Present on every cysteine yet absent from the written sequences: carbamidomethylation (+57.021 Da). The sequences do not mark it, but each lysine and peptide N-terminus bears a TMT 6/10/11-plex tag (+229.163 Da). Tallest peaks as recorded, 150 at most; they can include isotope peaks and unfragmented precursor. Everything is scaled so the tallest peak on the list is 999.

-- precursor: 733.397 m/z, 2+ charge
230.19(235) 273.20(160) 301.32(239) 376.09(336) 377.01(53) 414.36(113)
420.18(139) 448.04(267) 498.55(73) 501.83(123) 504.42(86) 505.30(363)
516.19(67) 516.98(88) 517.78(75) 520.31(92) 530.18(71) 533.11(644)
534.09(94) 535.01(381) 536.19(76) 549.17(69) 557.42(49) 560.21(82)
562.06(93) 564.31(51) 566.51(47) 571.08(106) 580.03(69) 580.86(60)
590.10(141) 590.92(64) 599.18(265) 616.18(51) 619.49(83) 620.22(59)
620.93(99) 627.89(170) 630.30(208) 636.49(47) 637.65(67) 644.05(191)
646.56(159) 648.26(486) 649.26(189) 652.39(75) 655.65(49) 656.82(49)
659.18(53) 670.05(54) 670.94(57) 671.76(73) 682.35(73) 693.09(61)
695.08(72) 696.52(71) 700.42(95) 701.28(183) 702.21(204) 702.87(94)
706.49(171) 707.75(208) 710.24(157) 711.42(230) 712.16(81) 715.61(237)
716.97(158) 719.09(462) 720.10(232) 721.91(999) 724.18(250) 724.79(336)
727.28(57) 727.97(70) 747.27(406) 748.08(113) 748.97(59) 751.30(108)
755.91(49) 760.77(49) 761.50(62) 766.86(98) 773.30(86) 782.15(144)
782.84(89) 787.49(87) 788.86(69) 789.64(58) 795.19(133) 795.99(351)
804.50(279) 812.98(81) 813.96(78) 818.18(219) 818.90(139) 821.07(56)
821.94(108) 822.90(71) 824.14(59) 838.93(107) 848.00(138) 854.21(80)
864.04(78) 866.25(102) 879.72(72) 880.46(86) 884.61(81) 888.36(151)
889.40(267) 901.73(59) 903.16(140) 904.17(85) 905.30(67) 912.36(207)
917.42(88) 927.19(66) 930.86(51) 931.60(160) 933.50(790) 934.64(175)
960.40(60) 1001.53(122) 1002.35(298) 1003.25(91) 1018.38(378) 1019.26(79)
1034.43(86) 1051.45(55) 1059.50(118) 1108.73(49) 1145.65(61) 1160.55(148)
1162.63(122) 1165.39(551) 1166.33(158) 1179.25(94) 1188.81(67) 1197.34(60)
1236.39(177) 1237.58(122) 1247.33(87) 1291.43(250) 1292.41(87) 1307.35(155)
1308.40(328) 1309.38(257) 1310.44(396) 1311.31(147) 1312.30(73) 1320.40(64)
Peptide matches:
1. AFSLVGETQER (almost certain)
Molecular formula: C61[13C]4H105N16[15N]O21
Explained intensity: 33%
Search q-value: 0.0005
Measured neutral mass: 1464.779 Da
Peak annotations: 533.11 = y4, 719.09 = y6, 818.18 = y7, 1018.38 = y9, 1165.39 = y10, 448.04 = b2, 535.01 = b3, 648.26 = b4, 747.27 = b5, 804.50 = b6, 933.50 = b7, 1034.43 = b8, 1162.63 = b9, 1291.43 = b10, 630.30 = b4-H2O, 273.20 = a1, 420.18 = a2, 620.22 = a4, 724.18 = parent-H2O^2+, 534.09 = y4 isotope, 536.19 = b3 isotope, 649.26 = b4 isotope, 720.10 = y6 isotope, 748.08 = b5 isotope, 934.64 = b7 isotope, 1019.26 = y9 isotope, 1166.33 = y10 isotope, 1292.41 = b10 isotope

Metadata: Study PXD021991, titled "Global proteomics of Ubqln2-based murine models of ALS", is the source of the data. Organisms in this study: Homo sapiens and Mus musculus. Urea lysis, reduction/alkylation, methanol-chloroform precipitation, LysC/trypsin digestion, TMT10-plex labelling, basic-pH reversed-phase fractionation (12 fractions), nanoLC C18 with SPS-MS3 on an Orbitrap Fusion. Recorded for this sample: material: hippocampus; tmt channels: Ubqln2 knockout and wild type littermates mixed; method: TMT10-plex SPS-MS3, Orbitrap Fusion; fraction: 8. Enzyme used for proteolysis: trypsin. These are CID spectra. Fragment masses are of low resolution, good to about 0.5 m/z.